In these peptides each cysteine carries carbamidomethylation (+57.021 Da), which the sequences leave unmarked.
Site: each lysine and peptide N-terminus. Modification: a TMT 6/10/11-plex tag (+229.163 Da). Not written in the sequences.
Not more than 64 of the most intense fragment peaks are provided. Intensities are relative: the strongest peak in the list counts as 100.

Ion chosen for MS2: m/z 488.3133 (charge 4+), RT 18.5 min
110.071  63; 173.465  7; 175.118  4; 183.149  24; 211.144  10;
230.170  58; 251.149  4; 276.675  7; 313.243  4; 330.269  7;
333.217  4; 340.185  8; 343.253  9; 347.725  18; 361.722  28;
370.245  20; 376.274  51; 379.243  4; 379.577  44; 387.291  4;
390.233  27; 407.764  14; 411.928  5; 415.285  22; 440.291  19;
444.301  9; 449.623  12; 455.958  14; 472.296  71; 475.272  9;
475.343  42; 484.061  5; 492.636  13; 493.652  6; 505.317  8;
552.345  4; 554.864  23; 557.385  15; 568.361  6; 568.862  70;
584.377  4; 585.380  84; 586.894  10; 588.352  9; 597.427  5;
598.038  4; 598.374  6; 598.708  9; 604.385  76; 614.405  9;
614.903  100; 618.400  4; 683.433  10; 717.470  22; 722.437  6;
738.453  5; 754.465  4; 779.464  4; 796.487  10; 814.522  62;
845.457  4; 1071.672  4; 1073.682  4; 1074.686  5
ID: LELHGKPIEVK
Confidence: confident, 99%
Other contenders: -
Calculated monoisotopic mass: 1949.2282 Da | Cleavages seen: 10 of 10 | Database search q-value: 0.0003 | Protein match: RRM domain-containing protein (CTHT_0062490, G0SE55) | Residues: 371-381 | Precursor neutral mass: 1949.224 Da | Order not fixed by the main ion series: none
Fragment assignments: y1 +K (376.27); y2 +V (475.34); y3 +E (604.39); y4 +I (717.47); y5 +P (814.52); y5^2 (407.76); y7^2 +GK (614.90); y8^2 +H (683.43); y8^3 (455.96); y9^3 +L (493.65); b1 +L (343.25); b2 +E (472.30); b3 +L (585.38); b4 +H (722.44); b4^2 (361.72); b5 +G (779.46); b5^2 (390.23); b6^2 +K (568.86); b6^3 (379.58); b7^3 +P (411.93); b8^3 +I (449.62); b9^2 +E (738.45); b9^3 (492.64); a2 (444.30); a3 (557.39); p-NH3^4 (484.06); PI-CO internal (183.15); PI internal (211.14); LH internal (251.15); PIE internal (340.19); GK-CO internal (387.29); GK internal (415.29); HGK internal (552.35); imm H (110.07); intact tag (230.17)

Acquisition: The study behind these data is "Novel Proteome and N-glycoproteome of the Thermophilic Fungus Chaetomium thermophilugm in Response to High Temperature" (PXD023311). The sample was taken from Thermochaetoides thermophila. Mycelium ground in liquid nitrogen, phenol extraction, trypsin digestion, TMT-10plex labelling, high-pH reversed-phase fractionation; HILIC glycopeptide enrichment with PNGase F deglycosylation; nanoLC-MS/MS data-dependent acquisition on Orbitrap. Enzyme: trypsin. The measurements used Q Exactive Plus as the mass spectrometer and HCD for fragmentation.